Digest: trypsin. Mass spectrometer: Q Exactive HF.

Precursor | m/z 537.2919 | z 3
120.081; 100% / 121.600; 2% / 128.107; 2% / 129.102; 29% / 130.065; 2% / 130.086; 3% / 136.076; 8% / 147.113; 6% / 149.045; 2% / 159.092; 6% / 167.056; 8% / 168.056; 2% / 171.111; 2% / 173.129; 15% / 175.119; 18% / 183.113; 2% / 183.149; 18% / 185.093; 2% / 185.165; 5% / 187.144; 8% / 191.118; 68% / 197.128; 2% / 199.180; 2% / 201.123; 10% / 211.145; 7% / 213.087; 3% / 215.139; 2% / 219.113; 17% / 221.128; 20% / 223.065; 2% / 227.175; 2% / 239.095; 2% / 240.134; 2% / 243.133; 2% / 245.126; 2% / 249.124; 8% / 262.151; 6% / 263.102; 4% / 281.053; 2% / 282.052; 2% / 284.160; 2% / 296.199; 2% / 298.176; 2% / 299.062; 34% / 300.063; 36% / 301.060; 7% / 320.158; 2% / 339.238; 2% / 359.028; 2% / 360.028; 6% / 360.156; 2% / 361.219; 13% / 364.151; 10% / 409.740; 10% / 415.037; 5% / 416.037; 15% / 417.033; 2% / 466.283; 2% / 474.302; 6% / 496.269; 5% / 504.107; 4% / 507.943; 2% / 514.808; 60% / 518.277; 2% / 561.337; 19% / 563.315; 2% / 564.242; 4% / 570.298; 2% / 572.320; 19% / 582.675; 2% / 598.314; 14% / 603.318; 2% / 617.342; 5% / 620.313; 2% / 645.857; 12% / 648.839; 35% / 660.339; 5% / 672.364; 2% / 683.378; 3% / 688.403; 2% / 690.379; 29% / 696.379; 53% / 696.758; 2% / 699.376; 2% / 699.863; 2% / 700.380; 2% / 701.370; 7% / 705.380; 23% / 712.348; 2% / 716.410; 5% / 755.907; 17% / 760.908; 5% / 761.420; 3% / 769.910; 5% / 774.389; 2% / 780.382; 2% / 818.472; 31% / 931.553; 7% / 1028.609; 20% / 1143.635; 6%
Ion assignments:
mz,ion
175.119,y1+
262.151,y2+
361.219,y3+
474.302,y4+
561.337,y5+
690.379,y6+
818.472,y7+
409.740,y7++
931.553,y8+
466.283,y8++
1028.609,y9+
514.808,y9++
1143.635,y10+
572.320,y10++
645.857,y11++
696.379,y12++
769.910,y13++
219.113,b2+
320.158,b3+
245.126,y2-NH3+
672.364,y6-H2O+
563.315,y10-H2O++
760.908,y13-H2O++
564.242,b5-H2O+
774.389,b7-H2O+
191.118,a2+
173.129,internal-SI-CO
183.113,internal-SI-H2O
183.149,internal-PI-CO
185.093,internal-DP-CO
201.123,internal-SI
211.145,internal-PI
213.087,internal-DP
221.128,internal-FT-CO
249.124,internal-FT
263.102,internal-FD
339.238,internal-PIK
360.156,internal-FDP
364.151,internal-TFD
120.081,imm. F
Candidates, best first:
* AFTFDPIKESIVSR, confident, 99%
PTMs: none
Molecular formula: C74H116N18O22
Precursor mass error: +1.7 ppm
Share of listed intensity explained: 63%
Bond coverage: 13 of 13
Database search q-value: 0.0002
Residues the ladder does not order: none